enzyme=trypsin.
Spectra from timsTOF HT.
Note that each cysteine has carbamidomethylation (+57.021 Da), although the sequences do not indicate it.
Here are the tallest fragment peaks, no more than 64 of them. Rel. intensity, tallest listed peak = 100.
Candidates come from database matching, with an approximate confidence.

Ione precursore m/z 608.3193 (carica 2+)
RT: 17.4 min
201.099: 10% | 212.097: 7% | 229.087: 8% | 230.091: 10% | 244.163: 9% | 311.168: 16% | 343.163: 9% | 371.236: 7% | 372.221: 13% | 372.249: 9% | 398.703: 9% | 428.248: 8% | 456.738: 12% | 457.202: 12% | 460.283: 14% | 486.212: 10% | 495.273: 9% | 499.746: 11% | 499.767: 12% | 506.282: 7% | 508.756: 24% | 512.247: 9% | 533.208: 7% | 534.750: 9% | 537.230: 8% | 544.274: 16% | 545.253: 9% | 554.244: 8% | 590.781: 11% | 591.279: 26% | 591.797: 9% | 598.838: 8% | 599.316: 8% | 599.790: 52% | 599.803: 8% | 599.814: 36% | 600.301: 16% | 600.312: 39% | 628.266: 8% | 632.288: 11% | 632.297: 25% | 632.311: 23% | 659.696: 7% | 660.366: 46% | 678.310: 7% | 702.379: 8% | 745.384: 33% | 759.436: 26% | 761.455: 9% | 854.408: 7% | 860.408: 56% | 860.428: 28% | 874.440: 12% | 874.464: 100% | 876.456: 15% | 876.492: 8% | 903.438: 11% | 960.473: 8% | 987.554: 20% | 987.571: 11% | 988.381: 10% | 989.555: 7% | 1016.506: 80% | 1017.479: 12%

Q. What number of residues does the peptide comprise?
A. The peptide is 11 residues long.

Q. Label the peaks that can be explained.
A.
460.283 y4
660.366 y6
759.436 y7
874.464 y8
987.554 y9
457.202 b4
372.221 y3-NH3
201.099 a2
599.316 prec-H2O^2
599.803 prec-NH3^2
343.163 int. NID

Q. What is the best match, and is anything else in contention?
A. NNIDVEAANKK (99%)

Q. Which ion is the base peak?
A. The signal at m/z 874.464 is annotated y8: the last 8 residues (DVEAANKK), charge 1+.

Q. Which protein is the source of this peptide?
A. Glyoxylate reductase (NEF87_002044, A0ABY6HQJ2), residues 80 to 90.

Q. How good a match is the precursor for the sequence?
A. The calculated m/z is 608.3200, so the error is -1.2 ppm.